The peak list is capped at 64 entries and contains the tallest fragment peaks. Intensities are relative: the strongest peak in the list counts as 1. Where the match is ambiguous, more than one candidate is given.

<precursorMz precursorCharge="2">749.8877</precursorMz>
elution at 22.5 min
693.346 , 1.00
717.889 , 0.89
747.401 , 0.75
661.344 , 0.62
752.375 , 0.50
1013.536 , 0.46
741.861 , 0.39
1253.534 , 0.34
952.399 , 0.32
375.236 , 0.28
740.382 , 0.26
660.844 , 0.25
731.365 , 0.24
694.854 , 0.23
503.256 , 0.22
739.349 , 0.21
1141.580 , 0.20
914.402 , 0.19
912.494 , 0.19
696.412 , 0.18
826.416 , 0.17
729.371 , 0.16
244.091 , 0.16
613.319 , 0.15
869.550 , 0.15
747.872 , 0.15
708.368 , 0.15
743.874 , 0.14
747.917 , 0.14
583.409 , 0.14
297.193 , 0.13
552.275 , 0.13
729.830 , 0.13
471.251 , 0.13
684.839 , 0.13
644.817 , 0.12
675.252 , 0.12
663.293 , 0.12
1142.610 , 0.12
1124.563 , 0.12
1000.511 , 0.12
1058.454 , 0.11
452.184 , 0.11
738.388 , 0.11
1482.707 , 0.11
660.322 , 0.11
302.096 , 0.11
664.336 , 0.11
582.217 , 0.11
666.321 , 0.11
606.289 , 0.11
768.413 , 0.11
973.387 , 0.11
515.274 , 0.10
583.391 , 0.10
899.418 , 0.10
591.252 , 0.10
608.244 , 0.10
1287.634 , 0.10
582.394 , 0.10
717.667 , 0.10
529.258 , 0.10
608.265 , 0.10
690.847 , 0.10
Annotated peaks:
- 375.236: y3 +TVR
- 696.412: y6 +HAL
- 912.494: y8 +SE
- 1013.536: y9 +T
- 1141.580: y10 +Q
- 644.817: y11^2 +M[Oxidation]
- 693.346: y12^2 +P
- 1124.563: y10-17
- 661.344: y12-64^2
- 684.839: y12-17^2
- 717.889: precursor-64^2
Likeliest peptide: IPM[Oxidation]QTSEHALTVR (99%)
Modifications: oxidation on M3; Chemical formula: C63H107N19O21S; Monoisotopic mass: 1497.7610 Da; Precursor error: -0.1 ppm; Share of listed intensity explained: 32%; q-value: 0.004; Order taken from the database: S6-E7, H8-L10, T11-R13

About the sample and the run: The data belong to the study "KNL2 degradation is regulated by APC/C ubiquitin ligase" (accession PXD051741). Taxonomy: Arabidopsis thaliana. Experimental condition: extract: IgG bead affinity purification, in-gel tryptic digest. The digestion used trypsin. The data come from maXis.